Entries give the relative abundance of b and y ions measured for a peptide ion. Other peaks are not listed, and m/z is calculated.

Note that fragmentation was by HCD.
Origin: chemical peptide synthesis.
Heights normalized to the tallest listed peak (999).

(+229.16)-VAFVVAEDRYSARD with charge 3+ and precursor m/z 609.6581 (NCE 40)
134.045 80 y1
290.146 30 y2
329.239 240 b1
361.183 40 y3
384.193 619 y6(2+)
400.276 420 b2
441.707 280 y7(2+)
448.215 130 y4
541.747 40 y9(2+)
547.344 999 b3
611.278 200 y5
646.413 769 b4
733.896 30 b11(2+)
745.481 210 b5
749.868 160 y13(2+)
767.379 60 y6
769.414 60 b12(2+)
816.518 90 b6
945.561 50 b7
1060.588 120 b8
1181.555 30 y10

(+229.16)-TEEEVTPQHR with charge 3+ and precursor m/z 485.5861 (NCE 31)
175.119 140 y1
269.148 240 y4(2+)
312.178 80 y2
319.672 100 y5(2+)
440.236 100 y3
460.260 150 b2
537.289 919 y4
589.303 360 b3
638.337 330 y5
718.346 999 b4
817.414 340 b5
918.462 70 b6

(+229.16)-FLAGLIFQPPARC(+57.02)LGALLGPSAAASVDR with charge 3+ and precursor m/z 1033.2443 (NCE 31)
175.119 999 y1
377.239 538 b1
490.323 461 b2
561.360 461 b3
618.381 154 b4
731.465 384 b5
770.964 154 b12(2+)
850.979 77 b13(2+)
873.442 154 y9
907.521 154 b14(2+)
930.464 307 y10
936.032 154 b15(2+)
941.502 77 y19(2+)
971.550 230 b16(2+)
990.028 922 y20(2+)
991.618 230 b7
1028.092 154 b17(2+)
1043.548 230 y11
1054.057 154 y21(2+)
1084.634 384 b18(2+)
1113.145 307 b19(2+)
1119.676 692 b8
1127.592 461 y22(2+)
1156.632 77 y12
1184.134 538 y23(2+)
1240.676 230 y24(2+)
1269.187 768 y25(2+)
1276.225 77 b23(2+)
1284.691 77 y14
1304.705 999 y26(2+)
1311.743 77 b24(2+)
1361.247 615 y27(2+)
1397.775 77 y15
1462.307 538 b27(2+)

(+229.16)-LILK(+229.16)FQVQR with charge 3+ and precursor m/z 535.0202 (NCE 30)
175.119 759 y1
303.178 40 y2
343.254 260 b1
402.246 40 y3
456.338 150 b2
463.844 579 b4(2+)
517.819 60 y6(2+)
537.378 270 b5(2+)
569.422 60 b3
574.361 220 y7(2+)
601.407 919 b6(2+)
630.903 490 y8(2+)
650.941 779 b7(2+)
677.373 120 y5
714.971 999 b8(2+)

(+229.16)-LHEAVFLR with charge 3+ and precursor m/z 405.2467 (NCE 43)
175.119 529 y1
240.660 350 b2(2+)
288.203 130 y2
305.182 180 b3(2+)
340.700 60 b4(2+)
343.254 999 b1
435.271 170 y3
480.313 310 b2
534.340 80 y4
605.377 70 y5
609.356 50 b3
680.393 20 b4
734.420 20 y6

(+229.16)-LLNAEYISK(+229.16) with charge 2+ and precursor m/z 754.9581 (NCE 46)
343.254 999 b1
376.276 220 y1
456.338 380 b2
463.308 330 y2
570.381 539 b3
576.392 110 y3
641.418 230 b4
739.455 60 y4
770.461 300 b5
868.498 20 y5
933.524 50 b6
939.535 20 y6

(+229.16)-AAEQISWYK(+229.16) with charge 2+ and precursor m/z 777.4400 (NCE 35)
301.207 939 b1
372.244 599 b2
376.276 959 y1
501.287 849 b3
539.339 629 y2
629.346 999 b4
725.418 300 y3
742.430 430 b5
812.450 599 y4
829.462 360 b6
925.534 150 y5
1015.541 80 b7
1053.593 90 y6
1178.604 40 b8
1182.636 50 y7
1253.673 60 y8

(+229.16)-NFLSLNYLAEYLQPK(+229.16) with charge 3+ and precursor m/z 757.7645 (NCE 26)
237.168 30 y2(2+)
376.276 110 y1
473.328 999 y2
601.387 200 y3
604.366 60 b3
691.398 30 b4
714.471 150 y4
804.482 40 b5
877.534 90 y5
918.525 130 b6
1006.577 40 y6
1077.614 30 y7
1081.588 170 b7
1194.672 100 b8
1265.709 90 b9
1394.752 120 b10

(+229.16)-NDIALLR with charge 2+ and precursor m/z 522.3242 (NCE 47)
175.119 799 y1
288.203 70 y2
344.213 130 b1
401.287 40 y3
459.240 999 b2
472.324 80 y4
572.324 490 b3
585.408 300 y5
643.361 639 b4
700.435 40 y6
756.445 90 b5

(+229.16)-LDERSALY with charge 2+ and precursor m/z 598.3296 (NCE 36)
182.081 150 y1
295.165 90 y2
343.254 100 b1
372.216 210 b4(2+)
415.732 100 b5(2+)
451.251 210 b6(2+)
458.281 759 b2
507.793 190 b7(2+)
587.324 170 b3
609.336 160 y5
738.378 999 y6
830.457 20 b5
853.405 150 y7
901.494 30 b6

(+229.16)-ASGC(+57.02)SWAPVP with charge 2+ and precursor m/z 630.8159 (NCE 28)
116.071 240 y1
215.139 10 y2
312.192 210 y3
383.229 30 y4
605.291 50 b4
692.323 140 b5
878.403 220 b6
949.440 999 b7
1145.561 180 b9